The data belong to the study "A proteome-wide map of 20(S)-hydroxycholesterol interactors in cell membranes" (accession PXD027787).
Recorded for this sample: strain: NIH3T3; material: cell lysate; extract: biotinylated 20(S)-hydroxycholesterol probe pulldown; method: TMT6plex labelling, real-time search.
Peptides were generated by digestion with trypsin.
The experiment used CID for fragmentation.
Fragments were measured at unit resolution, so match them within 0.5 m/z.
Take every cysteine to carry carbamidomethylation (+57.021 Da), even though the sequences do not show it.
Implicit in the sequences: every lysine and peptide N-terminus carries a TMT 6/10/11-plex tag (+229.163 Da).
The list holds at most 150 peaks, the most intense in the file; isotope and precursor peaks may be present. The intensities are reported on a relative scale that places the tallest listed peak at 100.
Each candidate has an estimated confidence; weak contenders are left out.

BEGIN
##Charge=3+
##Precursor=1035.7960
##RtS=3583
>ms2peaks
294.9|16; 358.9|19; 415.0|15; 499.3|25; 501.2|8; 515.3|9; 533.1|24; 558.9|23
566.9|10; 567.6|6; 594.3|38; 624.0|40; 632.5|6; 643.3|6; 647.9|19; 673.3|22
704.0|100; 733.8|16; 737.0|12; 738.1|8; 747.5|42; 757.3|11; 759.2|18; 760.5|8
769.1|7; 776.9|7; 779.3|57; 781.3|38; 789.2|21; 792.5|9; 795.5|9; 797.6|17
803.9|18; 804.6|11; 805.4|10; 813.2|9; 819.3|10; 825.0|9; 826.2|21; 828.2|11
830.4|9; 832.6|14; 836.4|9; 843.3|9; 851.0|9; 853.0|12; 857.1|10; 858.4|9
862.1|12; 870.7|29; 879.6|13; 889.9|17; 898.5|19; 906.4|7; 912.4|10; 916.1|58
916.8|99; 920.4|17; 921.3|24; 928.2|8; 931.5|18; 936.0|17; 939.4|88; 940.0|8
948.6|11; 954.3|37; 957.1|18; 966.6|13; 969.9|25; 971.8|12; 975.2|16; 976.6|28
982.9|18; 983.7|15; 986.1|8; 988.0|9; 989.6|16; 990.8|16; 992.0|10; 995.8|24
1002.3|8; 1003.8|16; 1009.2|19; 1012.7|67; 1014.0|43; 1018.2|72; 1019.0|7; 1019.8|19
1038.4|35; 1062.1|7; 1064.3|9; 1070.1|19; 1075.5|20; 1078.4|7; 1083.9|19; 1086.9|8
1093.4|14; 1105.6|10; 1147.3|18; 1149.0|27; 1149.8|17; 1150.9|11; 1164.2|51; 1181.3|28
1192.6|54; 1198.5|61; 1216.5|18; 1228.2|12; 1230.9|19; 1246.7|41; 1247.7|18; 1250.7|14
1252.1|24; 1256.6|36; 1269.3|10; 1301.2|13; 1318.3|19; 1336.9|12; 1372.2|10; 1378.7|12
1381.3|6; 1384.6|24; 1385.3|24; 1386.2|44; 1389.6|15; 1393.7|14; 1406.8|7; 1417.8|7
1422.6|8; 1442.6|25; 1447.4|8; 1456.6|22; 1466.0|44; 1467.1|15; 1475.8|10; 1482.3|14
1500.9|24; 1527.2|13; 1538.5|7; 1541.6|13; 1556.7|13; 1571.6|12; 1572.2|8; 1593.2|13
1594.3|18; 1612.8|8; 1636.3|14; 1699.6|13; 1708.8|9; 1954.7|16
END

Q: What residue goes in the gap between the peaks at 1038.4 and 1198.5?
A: The peaks are 160.1 apart, matching cysteine (C) with carbamidomethylation with residue mass 160.0.

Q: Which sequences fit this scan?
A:
1) KENSSEICSNNGECVCGQCVCR - 99%

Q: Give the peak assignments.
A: 358.9: b(2)++, 567.6: b(6)++, 594.3: y(4)+, 624.0: b(7)++, 704.0: b(8)++, 747.5: b(9)++, 779.3: y(6)+, 804.6: b(10)++, 830.4: b(3)+, 889.9: b(12)++, 939.4: y(7)+, 954.3: b(13)++, 976.6: a(5)+, 1038.4: y(8)+, 1105.6: a(6)+, 1164.2: b(16)++, 1192.6: b(17)++, 1198.5: y(9)+, 1246.7: b(7)+, 1247.7: b(7)+ isotope, 1256.6: b(18)++, 1378.7: a(8)+, 1384.6: y(11)+, 1386.2: b(20)++, 1406.8: b(8)+, 1466.0: b(21)++, 1475.8: b(9)-H2O+, 1612.8: y(13)+, 1699.6: y(14)+

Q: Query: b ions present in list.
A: b2, b3, b6, b7, b8, b9, b10, b12, b13, b16, b17, b18, b20 and b21.

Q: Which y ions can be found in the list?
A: y4, y6, y7, y8, y9, y11, y13 and y14.

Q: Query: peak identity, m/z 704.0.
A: Peak at m/z 704.0, assigned b(8)++: the first 8 residues (KENSSEIC), charge 2+.

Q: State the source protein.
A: Integrin beta-1 (Itgb1, P09055), residues 518 to 539.